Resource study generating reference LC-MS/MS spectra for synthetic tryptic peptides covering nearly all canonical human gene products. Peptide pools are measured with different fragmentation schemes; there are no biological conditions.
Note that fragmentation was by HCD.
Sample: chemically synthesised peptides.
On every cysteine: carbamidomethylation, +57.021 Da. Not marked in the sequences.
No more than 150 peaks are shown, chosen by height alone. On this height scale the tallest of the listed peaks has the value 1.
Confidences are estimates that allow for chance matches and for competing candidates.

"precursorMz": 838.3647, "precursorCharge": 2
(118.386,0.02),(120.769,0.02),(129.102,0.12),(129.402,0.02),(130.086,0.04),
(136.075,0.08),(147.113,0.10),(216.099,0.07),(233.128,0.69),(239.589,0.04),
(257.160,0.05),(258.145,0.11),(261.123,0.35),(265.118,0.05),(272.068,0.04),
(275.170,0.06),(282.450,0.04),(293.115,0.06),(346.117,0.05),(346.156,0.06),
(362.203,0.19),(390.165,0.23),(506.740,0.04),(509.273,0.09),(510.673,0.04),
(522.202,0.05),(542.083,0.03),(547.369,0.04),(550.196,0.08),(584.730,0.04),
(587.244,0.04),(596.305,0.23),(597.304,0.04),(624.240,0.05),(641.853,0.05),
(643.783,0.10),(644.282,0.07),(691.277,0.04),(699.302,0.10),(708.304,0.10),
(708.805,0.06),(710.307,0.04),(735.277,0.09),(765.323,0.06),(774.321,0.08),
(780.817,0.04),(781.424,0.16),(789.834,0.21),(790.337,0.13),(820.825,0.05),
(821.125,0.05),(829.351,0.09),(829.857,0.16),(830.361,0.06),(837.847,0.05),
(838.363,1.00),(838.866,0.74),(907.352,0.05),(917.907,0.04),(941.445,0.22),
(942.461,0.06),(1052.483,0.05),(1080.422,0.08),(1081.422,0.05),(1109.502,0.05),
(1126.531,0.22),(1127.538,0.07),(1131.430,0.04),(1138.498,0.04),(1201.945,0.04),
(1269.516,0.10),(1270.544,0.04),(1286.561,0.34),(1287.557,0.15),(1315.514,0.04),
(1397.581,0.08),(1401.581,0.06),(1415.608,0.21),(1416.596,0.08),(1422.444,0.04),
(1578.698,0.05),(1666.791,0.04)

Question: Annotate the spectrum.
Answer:
147.113 y(1)
275.170 y(2)
362.203 y(3)
509.273 y(4)
596.305 y(5)
781.424 y(7)
941.445 y(8)
1126.531 y(10)
1286.561 y(11)
643.783 y(11)^2
1415.608 y(12)
708.304 y(12)^2
789.834 y(13)^2
261.123 b(2)
390.165 b(3)
550.196 b(4)
735.277 b(6)
1080.422 b(9)
129.102 y(1)-18
130.086 y(1)-17
257.160 y(2)-18
258.145 y(2)-17
1052.483 y(9)-17
1109.502 y(10)-17
1269.516 y(11)-17
1397.581 y(12)-18
699.302 y(12)-18^2
233.128 a(2)
522.202 a(4)
829.351 parent-18^2
829.857 parent-17^2
838.363 parent^2
216.099 int(SQ)
265.118 int(YE-28)
293.115 int(YE)
346.117 int(CGQ)
346.156 int(CGK)
136.075 Imm-Y
597.304 y(5)+i
644.282 y(11)^2+i
708.805 y(12)^2+i
790.337 y(13)^2+i
830.361 parent-17^2+i
838.866 parent^2+i
1081.422 b(9)+i
1127.538 y(10)+i
1287.557 y(11)+i

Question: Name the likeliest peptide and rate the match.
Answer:
1. PYECGQCGKSFSQK | confident, 99%

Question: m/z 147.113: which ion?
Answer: The peak at m/z 147.113 is y(1): the last residue (K), charge 1+.